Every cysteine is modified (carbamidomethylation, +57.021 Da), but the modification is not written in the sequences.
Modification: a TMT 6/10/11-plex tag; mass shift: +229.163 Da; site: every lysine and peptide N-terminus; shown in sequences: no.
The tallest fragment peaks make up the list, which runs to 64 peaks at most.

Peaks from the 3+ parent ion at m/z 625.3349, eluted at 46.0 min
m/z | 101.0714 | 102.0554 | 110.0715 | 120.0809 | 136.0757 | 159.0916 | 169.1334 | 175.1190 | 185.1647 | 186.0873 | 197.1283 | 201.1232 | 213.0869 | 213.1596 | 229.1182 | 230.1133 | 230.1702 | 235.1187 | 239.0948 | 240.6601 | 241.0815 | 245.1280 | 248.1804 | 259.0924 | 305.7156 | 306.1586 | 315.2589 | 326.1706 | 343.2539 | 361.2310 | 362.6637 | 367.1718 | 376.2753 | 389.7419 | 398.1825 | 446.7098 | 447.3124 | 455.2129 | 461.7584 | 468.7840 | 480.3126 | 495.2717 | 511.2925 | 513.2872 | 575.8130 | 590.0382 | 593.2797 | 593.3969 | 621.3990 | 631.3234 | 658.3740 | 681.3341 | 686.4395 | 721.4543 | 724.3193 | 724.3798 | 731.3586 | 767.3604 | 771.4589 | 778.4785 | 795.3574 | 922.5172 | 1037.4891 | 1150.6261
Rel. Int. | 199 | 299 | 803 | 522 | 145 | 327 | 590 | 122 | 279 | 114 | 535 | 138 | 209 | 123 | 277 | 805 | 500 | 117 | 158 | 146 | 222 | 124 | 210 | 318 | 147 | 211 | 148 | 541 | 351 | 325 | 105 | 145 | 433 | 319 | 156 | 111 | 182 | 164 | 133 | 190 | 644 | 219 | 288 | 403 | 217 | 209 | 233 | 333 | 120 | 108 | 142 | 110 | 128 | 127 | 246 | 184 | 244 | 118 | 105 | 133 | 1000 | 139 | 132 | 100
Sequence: IHLQGWGEPFLHPN [0.99]
Formula: C86[13C]4H129N22[15N]O21 | Explained intensity: 44% | Bond coverage: 9 of 13 | Observed mass: 1872.983 Da
Interpreted peaks: 101.0714 is imm Q, 102.0554 is imm E, 110.0715 is imm H, 120.0809 is imm F, 159.0916 is imm W, 213.0869 is y2-NH3, 230.1133 is y2, 230.1702 is cleaved tag, 240.6601 is b2^2+, 315.2589 is a1, 343.2539 is b1, 361.2310 is b4^2+, 367.1718 is y3, 389.7419 is b5^2+, 480.3126 is b2, 495.2717 is int PFLH, 511.2925 is b7^2+, 575.8130 is b8^2+, 593.3969 is b3, 721.4543 is b4, 724.3798 is y6, 778.4785 is b5, 1150.6261 is b8

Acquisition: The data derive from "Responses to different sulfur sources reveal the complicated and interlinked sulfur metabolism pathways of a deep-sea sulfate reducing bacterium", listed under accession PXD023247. The sample analysed here came from Oceanidesulfovibrio marinus. Conditions of this sample: run type: fraction series; strain: CS1; material: cells. The proteins underwent trypsin digestion. Measured on Q Exactive Plus (HCD).